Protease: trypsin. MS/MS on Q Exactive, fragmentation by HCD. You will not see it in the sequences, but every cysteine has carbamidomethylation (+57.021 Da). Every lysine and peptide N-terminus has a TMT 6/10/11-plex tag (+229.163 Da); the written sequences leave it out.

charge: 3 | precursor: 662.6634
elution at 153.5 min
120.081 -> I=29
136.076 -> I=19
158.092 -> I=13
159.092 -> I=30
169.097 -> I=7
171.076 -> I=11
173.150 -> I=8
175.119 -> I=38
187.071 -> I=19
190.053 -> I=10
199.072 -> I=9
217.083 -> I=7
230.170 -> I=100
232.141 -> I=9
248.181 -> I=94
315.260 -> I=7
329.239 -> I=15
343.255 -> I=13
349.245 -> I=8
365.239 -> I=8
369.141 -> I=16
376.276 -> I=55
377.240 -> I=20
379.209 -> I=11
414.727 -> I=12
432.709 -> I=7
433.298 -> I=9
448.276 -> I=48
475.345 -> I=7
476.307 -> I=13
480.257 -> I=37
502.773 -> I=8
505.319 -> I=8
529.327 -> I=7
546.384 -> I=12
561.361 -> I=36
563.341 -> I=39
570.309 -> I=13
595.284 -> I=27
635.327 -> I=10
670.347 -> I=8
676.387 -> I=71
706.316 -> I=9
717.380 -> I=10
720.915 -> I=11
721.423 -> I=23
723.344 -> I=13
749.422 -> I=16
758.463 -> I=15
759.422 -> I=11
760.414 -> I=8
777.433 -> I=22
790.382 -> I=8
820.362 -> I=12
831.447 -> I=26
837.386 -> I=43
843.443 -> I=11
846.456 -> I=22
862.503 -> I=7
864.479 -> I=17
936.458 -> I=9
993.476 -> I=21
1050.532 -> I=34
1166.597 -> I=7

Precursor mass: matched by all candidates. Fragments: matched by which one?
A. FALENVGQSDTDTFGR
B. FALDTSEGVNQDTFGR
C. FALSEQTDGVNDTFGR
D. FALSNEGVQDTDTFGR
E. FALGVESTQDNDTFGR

FALDTSEGVNQDTFGR, choice B.

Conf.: confident
Ion assignments: F immonium = 120.081, y1-NH3+ = 158.092, y1+ = 175.119, internal EG = 187.071, internal DT-H2O = 199.072, internal DT = 217.083, whole tag = 230.170, y2+ = 232.141, a1+ = 349.245, b1+ = 377.240, y3+ = 379.209, b2+ = 448.276, y4+ = 480.257, b3+ = 561.361, y5+ = 595.284, b4+ = 676.387, y6-NH3+ = 706.316, y6+ = 723.344, b5-H2O+ = 759.422, b5+ = 777.433, y7-NH3+ = 820.362, y7+ = 837.386, b6-H2O+ = 846.456, y8+ = 936.458, y9+ = 993.476, b8+ = 1050.532